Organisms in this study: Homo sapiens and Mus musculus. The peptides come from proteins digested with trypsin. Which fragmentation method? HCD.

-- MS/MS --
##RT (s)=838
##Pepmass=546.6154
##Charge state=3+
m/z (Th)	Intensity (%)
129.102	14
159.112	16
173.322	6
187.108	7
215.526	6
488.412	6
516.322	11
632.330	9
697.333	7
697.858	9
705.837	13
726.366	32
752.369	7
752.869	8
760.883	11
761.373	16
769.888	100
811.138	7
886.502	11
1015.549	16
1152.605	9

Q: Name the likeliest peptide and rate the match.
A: VSGNQHEELQNVRK
Match probability: 99%

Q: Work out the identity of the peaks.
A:
y13(2+): 769.888
y12(2+): 726.366
y13-NH3(2+): 761.373
a2: 159.112
y8: 1015.549
y1-H2O: 129.102
y7: 886.502
y4: 516.322
y13-H2O(2+): 760.883
y11(2+): 697.858
y9: 1152.605
b2: 187.108

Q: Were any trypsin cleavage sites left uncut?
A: Missed after R13; count 1.

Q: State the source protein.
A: Atlastin-1 (ATL1, Q8WXF7, Homo sapiens), residues 242 to 255; it is shared, with other genes numbering 1.

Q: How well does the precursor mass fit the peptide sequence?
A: Error -2.3 ppm vs. calculated m/z 546.6167.